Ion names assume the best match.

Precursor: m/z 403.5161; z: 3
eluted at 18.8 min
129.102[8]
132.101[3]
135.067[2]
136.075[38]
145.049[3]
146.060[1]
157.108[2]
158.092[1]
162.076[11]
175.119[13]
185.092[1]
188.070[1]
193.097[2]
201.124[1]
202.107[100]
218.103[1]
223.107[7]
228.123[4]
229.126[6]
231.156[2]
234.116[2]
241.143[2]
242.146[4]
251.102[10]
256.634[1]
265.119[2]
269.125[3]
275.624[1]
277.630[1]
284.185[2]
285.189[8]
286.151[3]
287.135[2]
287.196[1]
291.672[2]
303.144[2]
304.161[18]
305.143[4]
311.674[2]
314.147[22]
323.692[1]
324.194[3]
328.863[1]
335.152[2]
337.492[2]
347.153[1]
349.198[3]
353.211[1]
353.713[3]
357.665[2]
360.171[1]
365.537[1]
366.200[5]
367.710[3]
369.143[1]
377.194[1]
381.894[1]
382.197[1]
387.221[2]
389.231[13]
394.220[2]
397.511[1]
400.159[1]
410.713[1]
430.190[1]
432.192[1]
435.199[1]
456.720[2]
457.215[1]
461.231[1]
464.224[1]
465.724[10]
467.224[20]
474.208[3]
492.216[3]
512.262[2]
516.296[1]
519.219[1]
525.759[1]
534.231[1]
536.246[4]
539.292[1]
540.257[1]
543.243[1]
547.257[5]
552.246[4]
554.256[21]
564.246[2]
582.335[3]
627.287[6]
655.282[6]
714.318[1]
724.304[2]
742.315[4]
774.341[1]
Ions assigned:
y1 +R	175.119
y2 +E	304.161
y3 +Y	467.224
y3^2	234.116
y4 +S	554.256
y4^2	277.630
y6 +GY	774.341
y7^2 +R	465.724
y8^2 +Y	547.257
b3 +DYR	435.199
b3^2	218.103
b4 +G	492.216
b5 +Y	655.282
b6 +S	742.315
y1-H2O	157.108
y1-NH3	158.092
y2-H2O	286.151
y2-NH3	287.135
y4-H2O	536.246
y7-H2O^2	456.720
y7-NH3^2	457.215
b4-H2O	474.208
b6-H2O	724.304
a2	251.102
a4	464.224
a5	627.287
a6	714.318
precursor-H2O^3	397.511
internal YRG	377.194
internal YRGY	540.257
immonium Y	136.075
Likeliest peptide: DYRGYSYER 99%
Modified residues: none
Calculated monoisotopic mass: 1207.5258 Da
Mass error: +0.6 ppm
Backbone bonds with an ion: 8 of 8
Species: Homo sapiens
Measured neutral mass: 1207.526 Da
Order taken from the database: none

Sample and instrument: Sample: Homo sapiens. W6/32 immunoprecipitation of MHC class I from CHAPS lysates, TFA elution, split onto C18 Sep-Pak with 5/20/35/50% ACN or sequential elution, C18 desalting; nanoLC (EASY-nLC 1200, C18-AQ, 44 min) on Orbitrap Exploris 480 / Q Exactive, DDA. Sample details: strain: LP-1; material: cell line MHC class I immunopeptides; extract: 20% acetonitrile C18 elution. No protease was added before measurement. MS2 fragmentation method: HCD.